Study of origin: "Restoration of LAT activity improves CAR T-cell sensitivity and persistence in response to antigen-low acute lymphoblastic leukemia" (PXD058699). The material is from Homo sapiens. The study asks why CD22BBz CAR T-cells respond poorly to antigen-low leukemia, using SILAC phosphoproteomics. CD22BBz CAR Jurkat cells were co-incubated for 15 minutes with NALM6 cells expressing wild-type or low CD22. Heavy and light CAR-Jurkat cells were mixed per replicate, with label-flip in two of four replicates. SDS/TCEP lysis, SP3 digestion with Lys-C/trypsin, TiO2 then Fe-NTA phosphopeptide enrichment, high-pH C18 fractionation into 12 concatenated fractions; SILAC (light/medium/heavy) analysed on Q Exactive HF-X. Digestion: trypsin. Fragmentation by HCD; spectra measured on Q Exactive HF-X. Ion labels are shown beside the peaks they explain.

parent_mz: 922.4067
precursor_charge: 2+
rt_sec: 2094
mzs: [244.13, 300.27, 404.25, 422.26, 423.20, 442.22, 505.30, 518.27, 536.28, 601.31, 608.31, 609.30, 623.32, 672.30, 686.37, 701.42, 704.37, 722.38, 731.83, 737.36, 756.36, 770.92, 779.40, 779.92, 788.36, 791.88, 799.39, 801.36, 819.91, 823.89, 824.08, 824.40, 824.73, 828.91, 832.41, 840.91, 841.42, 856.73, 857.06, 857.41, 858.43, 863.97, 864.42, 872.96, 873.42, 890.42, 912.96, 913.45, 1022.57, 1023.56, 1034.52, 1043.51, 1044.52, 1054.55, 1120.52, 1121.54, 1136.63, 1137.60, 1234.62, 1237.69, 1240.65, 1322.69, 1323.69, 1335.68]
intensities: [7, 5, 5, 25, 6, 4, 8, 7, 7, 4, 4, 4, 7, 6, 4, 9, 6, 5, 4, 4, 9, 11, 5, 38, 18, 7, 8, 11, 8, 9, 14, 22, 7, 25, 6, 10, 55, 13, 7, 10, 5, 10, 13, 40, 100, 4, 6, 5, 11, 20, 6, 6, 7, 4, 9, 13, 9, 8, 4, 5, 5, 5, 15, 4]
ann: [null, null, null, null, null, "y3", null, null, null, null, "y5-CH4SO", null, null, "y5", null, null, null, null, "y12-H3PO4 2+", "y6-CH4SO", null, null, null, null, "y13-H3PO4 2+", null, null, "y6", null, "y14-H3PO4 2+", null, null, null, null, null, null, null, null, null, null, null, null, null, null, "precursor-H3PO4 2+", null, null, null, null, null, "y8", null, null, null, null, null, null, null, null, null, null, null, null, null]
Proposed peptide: VALS[+79.9663]DDETK[+4.0251]ETENM[+15.9949]R[+6.0201]
Probability: 0.85
Other candidates: none of these (confidence 0.15)
Modified residues: phosphorylation on S4, a SILAC label on K9, oxidation on M14 and a heavy SILAC label on R15
Molecular formula: C63[13C]6H113[2H]4N20O34PS
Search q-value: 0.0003
Protein match: DNA polymerase delta subunit 3 (POLD3, Q15054)